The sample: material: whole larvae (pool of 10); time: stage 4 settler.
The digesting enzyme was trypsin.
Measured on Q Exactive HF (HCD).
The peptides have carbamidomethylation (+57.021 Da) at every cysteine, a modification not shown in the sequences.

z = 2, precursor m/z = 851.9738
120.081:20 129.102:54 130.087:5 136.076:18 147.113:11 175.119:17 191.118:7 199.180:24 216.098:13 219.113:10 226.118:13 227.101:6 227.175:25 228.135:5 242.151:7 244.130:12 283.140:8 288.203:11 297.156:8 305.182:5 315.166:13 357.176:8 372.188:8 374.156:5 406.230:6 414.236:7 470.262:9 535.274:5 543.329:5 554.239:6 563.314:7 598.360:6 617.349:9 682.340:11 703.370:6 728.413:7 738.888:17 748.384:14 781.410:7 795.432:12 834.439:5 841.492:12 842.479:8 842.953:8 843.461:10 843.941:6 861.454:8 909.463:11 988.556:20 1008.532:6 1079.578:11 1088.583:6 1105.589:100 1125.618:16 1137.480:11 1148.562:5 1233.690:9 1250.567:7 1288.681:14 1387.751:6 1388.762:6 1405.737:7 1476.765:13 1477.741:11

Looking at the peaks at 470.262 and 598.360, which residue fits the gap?
That is a gap of 128.098, so it matches lysine (K) (residue mass 128.095).

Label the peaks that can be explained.
* 120.081 = Imm-F
* 175.119 = y1
* 199.180 = a2
* 227.175 = b2
* 242.151 = LAG internal
* 244.130 = DK internal
* 288.203 = y2
* 357.176 = LAGD internal
* 372.188 = AGDK internal
* 470.262 = b5
* 598.360 = b6
* 617.349 = y10^2
* 703.370 = y12^2
* 738.888 = y13^2
* 748.384 = y6
* 795.432 = y14^2
* 842.479 = b8
* 843.461 = parent-17^2
* 861.454 = y7
* 1008.532 = y8
* 1105.589 = y9
* 1233.690 = y10
* 1405.737 = y12
* 1476.765 = y13

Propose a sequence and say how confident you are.
ILAGDKPFITTEELR
Match probability: 0.99
Another precursor seems to contribute: NTVVYHFLNAPVTAR (2+, m/z 851.46): b2 216.098, b3 315.166, b4 414.236, y5 543.329, y8 841.492, y9 988.556, y10 1125.618, y11 1288.681, y12 1387.751